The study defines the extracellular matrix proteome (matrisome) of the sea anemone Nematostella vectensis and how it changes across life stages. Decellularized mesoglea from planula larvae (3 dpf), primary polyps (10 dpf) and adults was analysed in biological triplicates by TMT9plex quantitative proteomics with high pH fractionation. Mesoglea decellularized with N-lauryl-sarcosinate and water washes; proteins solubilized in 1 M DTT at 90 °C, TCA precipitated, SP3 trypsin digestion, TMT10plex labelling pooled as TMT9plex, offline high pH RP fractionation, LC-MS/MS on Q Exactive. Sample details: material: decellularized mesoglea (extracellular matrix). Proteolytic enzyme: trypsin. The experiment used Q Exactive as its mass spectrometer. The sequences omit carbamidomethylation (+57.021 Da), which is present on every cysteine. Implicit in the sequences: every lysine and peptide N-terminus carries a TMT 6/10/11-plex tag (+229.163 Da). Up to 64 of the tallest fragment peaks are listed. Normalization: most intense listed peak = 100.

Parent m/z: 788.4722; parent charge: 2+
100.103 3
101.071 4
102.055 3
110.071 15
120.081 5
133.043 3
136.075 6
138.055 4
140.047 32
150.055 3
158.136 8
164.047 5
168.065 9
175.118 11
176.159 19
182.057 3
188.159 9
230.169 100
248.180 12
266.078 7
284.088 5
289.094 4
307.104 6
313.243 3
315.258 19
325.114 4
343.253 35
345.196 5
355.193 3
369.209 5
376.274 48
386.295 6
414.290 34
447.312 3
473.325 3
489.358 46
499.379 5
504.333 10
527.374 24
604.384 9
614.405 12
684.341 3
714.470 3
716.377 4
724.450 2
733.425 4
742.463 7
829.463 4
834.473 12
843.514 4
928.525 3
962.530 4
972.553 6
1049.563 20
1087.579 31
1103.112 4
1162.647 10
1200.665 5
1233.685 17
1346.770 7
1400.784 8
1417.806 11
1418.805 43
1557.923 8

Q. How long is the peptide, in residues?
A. Number of residues: 10.

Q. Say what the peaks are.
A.
- 376.274: y1
- 489.358: y2
- 604.384: y3
- 733.425: y4
- 834.473: y5
- 962.530: y6
- 1049.563: y7
- 1162.647: y8
- 1233.685: y9
- 343.253: b1
- 414.290: b2
- 527.374: b3
- 614.405: b4
- 742.463: b5
- 843.514: b6
- 972.553: b7
- 1087.579: b8
- 1200.665: b9
- 724.450: b5-18
- 315.258: a1
- 386.295: a2
- 499.379: a3
- 714.470: a5
- 101.071: immonium Q
- 102.055: immonium E
- 230.169: intact tag

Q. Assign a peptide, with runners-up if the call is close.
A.
#1 LALSQTEDIK - 0.99